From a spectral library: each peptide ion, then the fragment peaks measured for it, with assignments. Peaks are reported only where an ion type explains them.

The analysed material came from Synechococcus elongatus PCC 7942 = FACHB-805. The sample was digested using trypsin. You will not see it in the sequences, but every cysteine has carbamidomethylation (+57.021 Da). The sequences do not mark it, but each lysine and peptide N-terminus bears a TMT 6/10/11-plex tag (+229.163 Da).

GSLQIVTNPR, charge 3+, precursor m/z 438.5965
175.119, 169 y1
230.170, 999 cleaved tag
255.145, 263 y2-NH3
272.172, 171 y2
313.150, 80 int(TNP)
369.188, 74 y3-NH3
374.224, 334 b2
386.214, 77 y3
459.313, 196 a3
487.263, 351 y4
487.307, 373 b3
586.331, 335 y5
587.373, 85 a4
615.366, 474 b4
699.415, 160 y6
How sure: 99%

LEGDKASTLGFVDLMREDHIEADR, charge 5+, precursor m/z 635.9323
110.072, 566 imm. H
112.087, 50 imm. R-NH3
120.081, 991 imm. F
158.093, 106 y1-NH3
175.119, 732 y1
177.103, 100 int(GF-CO)
205.097, 76 int(GF)
230.170, 559 cleaved tag
273.120, 56 y2-NH3
315.260, 49 a1
343.254, 133 b1
361.183, 345 y3
370.689, 49 y6^2+
419.194, 50 y7-H2O^2+
462.227, 94 y11^3+
472.216, 97 y4-H2O
472.298, 128 b2
490.226, 627 y4
501.305, 487 b5^2+
529.320, 57 b3
533.592, 55 y13^3+
536.824, 355 b6^2+
571.335, 306 b7-H2O^2+
580.340, 395 b7^2+
603.310, 270 y5
621.859, 375 b8-H2O^2+
627.781, 49 y10-NH3^2+
630.864, 762 b8^2+
644.346, 247 b4
687.406, 201 b9^2+
692.836, 454 y11^2+
715.917, 999 b10^2+
740.369, 359 y6
741.343, 52 y12-H2O^2+
741.837, 93 y12-NH3^2+
750.350, 615 y12^2+
789.451, 248 b11^2+
799.883, 464 y13^2+
812.767, 630 b18^3+
855.397, 57 y7
858.455, 274 b19^3+
873.416, 145 y14^2+
892.923, 55 y15-H2O^2+
896.499, 206 b13^2+
901.929, 569 y15^2+
958.467, 97 y16^2+
984.439, 65 y8
How sure: 99%

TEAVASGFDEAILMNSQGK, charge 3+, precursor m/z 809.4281
120.081, 973 imm. F
159.077, 58 int(AS)
177.103, 76 int(GF-CO)
201.088, 70 int(EA)
202.082, 102 int(NS)
205.097, 87 int(GF)
217.082, 57 int(DE-CO)
227.176, 62 int(IL)
230.170, 956 cleaved tag
245.077, 453 int(DE)
246.090, 70 int(MN)
263.103, 166 int(FD)
292.129, 67 int(SGF)
316.114, 137 int(DEA)
320.124, 194 int(GFD)
331.219, 62 b1
376.276, 431 y1
392.145, 114 int(FDE)
407.157, 353 int(SGFD)
433.297, 921 y2
460.261, 174 b2
531.298, 390 b3
544.329, 120 y3-NH3
561.356, 323 y3
602.370, 105 a4
630.366, 922 b4
648.388, 466 y4
701.403, 999 b5
745.403, 248 y5-NH3
762.431, 654 y5
770.425, 90 b6-H2O
788.435, 457 b6
791.415, 206 y12^2+
827.447, 130 b7-H2O
845.457, 649 b7
876.446, 203 y6-NH3
893.472, 539 y6
964.534, 99 a8
989.533, 122 y7-NH3
992.526, 430 b8
1006.556, 356 y7
1107.552, 361 b9
1119.645, 62 y8
1236.595, 323 b10
1307.633, 475 b11
1420.715, 84 b12
How sure: 99%